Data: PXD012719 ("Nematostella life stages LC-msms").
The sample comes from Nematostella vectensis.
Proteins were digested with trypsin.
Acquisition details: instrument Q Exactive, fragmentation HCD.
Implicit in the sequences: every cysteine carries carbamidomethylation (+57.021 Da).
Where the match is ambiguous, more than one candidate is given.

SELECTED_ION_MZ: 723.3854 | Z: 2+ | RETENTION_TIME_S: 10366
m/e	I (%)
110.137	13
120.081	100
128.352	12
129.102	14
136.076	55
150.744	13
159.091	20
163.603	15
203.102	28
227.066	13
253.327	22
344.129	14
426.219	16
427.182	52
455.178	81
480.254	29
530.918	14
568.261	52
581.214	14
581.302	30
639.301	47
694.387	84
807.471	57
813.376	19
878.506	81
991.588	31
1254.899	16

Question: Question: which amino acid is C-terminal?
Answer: Arginine, written R.

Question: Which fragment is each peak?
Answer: 120.081 F immonium | 694.387 y6 | 878.506 y8 | 455.178 b4 | 807.471 y7 | 427.182 a4 | 568.261 b5 | 639.301 b6 | 991.588 y9 | 581.302 y5 | 480.254 y4 | 227.066 b2

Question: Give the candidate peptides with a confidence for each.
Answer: (-17.03)-QDDILALLTFASR
How sure: 99%
Other candidates: nothing close

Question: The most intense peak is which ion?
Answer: m/z 120.081 is labelled F immonium, which refers to the immonium ion of phenylalanine.

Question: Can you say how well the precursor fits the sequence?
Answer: theoretical_mz=723.3854; error=0.0 ppm.